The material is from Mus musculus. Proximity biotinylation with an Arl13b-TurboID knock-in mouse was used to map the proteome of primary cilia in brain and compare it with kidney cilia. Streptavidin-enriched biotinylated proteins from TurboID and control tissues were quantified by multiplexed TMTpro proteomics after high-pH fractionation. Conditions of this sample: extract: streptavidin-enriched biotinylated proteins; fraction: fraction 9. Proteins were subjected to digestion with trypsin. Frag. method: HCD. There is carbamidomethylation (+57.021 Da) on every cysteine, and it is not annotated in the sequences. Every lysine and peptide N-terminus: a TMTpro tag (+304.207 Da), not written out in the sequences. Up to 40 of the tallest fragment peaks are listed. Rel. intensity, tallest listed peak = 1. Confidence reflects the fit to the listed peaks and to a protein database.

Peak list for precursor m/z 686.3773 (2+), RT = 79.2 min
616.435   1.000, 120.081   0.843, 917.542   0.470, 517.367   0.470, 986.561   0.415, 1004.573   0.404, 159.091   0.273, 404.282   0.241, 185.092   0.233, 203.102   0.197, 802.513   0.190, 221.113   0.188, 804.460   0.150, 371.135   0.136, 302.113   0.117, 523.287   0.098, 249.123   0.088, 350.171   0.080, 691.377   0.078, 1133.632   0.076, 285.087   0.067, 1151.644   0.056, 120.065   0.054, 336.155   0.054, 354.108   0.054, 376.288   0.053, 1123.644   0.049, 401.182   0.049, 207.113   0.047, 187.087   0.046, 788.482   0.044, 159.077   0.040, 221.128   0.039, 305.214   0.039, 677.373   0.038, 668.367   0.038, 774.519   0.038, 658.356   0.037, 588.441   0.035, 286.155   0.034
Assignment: VIVWDSFTT (99%)
Elemental formula: C59[13C]7H99N11[15N]2O18
Calculated mass: 1370.7407 Da
Intensity explained: 84%
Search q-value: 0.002
Protein match: Guanine nucleotide-binding protein subunit beta-5 (Gnb5, P62881)
Taxon: Mus musculus
Measured neutral mass: 1370.740 Da
Peptide ends: one end was not made by the enzyme
Identified fragments:
616.435   1.000 b3+, 120.081   0.843 imm F, 917.542   0.470 b5+, 517.367   0.470 b2+, 986.561   0.415 b6-H2O+, 1004.573   0.404 b6+, 159.091   0.273 imm W, 404.282   0.241 b1+, 185.092   0.233 ?, 203.102   0.197 y2-H2O+, 802.513   0.190 b4+, 221.113   0.188 y2+, 804.460   0.150 ?, 371.135   0.136 ?, 302.113   0.117 internal WD, 523.287   0.098 ?, 249.123   0.088 internal FT, 350.171   0.080 y3-H2O+, 691.377   0.078 ?, 1133.632   0.076 b7-H2O+, 285.087   0.067 ?, 1151.644   0.056 b7+, 120.065   0.054 y1+, 336.155   0.054 internal SFT, 354.108   0.054 ?, 376.288   0.053 a1+, 1123.644   0.049 a7+, 401.182   0.049 internal VWD, 207.113   0.047 ?, 187.087   0.046 ?, 788.482   0.044 ?, 159.077   0.040 ?, 221.128   0.039 internal FT-CO, 305.214   0.039 intact tag, 677.373   0.038 precursor-H2O++, 668.367   0.038 ?, 774.519   0.038 a4+, 658.356   0.037 ?, 588.441   0.035 a3+, 286.155   0.034 internal VW